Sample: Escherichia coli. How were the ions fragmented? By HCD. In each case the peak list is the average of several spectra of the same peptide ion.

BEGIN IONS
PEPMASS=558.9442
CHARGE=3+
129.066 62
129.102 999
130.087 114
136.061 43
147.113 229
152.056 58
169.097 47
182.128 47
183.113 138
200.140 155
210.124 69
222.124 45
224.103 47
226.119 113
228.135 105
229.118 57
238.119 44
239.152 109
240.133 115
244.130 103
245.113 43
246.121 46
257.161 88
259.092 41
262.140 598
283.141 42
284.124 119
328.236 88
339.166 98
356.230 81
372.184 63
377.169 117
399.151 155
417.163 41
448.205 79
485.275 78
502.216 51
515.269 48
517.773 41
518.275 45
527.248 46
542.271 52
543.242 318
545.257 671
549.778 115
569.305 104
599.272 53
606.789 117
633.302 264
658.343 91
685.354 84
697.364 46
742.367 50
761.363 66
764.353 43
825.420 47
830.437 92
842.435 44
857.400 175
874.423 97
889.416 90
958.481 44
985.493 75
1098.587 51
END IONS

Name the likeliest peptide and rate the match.
#1 KQVEEAGDKLP[Dioxidation]ADDK | very high, 99%

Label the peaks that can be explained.
129.10 y1-H2O | 130.09 y1-NH3 | 147.11 y1 | 239.15 b2-H2O | 240.13 b2-NH3 | 244.13 y2-H2O | 245.11 y2-NH3 | 257.16 b2 | 262.14 y2 | 328.24 a3 | 356.23 b3 | 372.18 internal AGDK | 377.17 y3 | 448.21 y4 | 485.28 b4 | 685.35 b6 | 742.37 b7 | 857.40 b8 | 985.49 b9 | 1098.59 b10

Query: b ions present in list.
b2, b3, b4, b6, b7, b8, b9 and b10.

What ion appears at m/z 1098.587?
The peak at m/z 1098.587 is assigned to b10, which represents the first 10 residues (KQVEEAGDKL), charge 1+.

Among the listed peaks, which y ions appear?
y1, y2, y3 and y4.